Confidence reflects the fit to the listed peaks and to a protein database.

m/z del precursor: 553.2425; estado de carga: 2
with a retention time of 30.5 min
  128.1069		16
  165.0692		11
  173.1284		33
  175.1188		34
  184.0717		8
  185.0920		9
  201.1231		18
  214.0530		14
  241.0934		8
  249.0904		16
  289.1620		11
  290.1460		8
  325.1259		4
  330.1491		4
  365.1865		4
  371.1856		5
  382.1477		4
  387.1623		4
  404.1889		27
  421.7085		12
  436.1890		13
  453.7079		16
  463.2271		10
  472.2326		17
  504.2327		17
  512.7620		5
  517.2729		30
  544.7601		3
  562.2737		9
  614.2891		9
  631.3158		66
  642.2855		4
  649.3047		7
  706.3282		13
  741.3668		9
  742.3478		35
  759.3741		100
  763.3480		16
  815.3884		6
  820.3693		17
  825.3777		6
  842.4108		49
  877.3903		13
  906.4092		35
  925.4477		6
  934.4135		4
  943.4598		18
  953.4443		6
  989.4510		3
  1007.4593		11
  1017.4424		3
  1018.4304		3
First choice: GGGGGGGGSSWGGR
Confidence: very strong
Alternative assignments: none in contention
Molecular formula: C43H64N18O17 | Monoisotopic mass: 1104.4697 Da | Explained intensity: 16% | Taxon: Homo sapiens | Precursor neutral mass: 1104.470 Da | Peptide ends: one end was not made by the enzyme | Order not shown by the fragments: S10-W11
Fragment annotation: 175.12 y(1), 289.16 y(3), 325.13 b(6)-H2O, 382.15 b(7)-H2O, 562.27 y(5), 649.30 y(6), 706.33 y(7), 763.35 y(8), 820.37 y(9), 877.39 y(10), 934.41 y(11)

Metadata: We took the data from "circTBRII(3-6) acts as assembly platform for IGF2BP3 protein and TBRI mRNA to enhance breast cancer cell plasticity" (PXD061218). The sample comes from Homo sapiens. Conditions of this sample: strain: MDA-MB-231; material: cell lysate; extract: RNA pull-down with biotinylated antisense probe, on-bead tryptic digest. The peptides result from digestion with trypsin. Spectra were recorded on Orbitrap Exploris 480 using HCD fragmentation.